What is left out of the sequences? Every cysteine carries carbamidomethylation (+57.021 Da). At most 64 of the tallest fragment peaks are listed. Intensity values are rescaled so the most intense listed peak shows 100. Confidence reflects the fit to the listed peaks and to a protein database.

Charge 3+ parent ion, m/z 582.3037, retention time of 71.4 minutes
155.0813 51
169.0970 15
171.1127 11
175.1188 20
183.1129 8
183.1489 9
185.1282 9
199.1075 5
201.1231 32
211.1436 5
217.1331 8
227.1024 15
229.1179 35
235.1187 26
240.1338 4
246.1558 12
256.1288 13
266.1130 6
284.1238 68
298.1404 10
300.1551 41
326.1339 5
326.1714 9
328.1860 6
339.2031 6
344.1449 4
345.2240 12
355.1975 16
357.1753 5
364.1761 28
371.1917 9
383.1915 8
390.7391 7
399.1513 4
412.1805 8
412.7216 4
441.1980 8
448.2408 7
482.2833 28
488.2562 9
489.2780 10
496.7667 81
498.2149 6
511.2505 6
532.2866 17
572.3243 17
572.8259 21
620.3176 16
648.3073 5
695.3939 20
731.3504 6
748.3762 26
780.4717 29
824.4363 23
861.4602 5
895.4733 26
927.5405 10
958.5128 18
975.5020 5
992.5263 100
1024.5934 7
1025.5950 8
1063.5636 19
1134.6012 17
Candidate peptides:
1. GPEVDIAAPAENVHVAR 99%
Modified residues: none; Intensity explained: 74%; Protein: Serine protease, subtilase family (SPOA0205, Q5LL24); Residues: 330-346; Organism: Ruegeria pomeroyi; Measured neutral mass: 1743.889 Da
Assignments:
- 175.12: y1
- 246.16: y2
- 345.22: y3
- 482.28: y4
- 695.39: y6
- 824.44: y7
- 412.72: y7^2+
- 895.47: y8
- 448.24: y8^2+
- 992.53: y9
- 496.77: y9^2+
- 1063.56: y10
- 532.29: y10^2+
- 1134.60: y11
- 155.08: b2
- 284.12: b3
- 383.19: b4
- 498.21: b5
- 975.50: y9-NH3
- 488.26: y9-NH3^2+
- 266.11: b3-H2O
- 256.13: a3
- 355.20: a4
- 169.10: int(AP)
- 171.11: int(VA)
- 185.13: int(IA)
- 199.11: int(PE-CO)
- 201.12: int(EV-CO)
- 227.10: int(PE)
- 229.12: int(EV)
- 240.13: int(AAP)
- 298.14: int(PAE)
- 300.16: int(DIA)
- 326.13: int(EVD-H2O)
- 326.17: int(PEV)
- 328.19: int(VDI)
- 344.14: int(EVD)
- 371.19: int(DIAA)
- 412.18: int(PAEN)
- 441.20: int(PEVD)
- 511.25: int(PAENV)
- 648.31: int(PAENVH)

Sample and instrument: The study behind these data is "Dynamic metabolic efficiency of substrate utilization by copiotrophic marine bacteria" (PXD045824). Species listed for the study: Alteromonas macleodii and Ruegeria pomeroyi DSS-3. Experimental condition: strain: DSS-3; material: cells; medium: glucose + acetate. Proteolysis was carried out with trypsin. Source instrument: Orbitrap Fusion.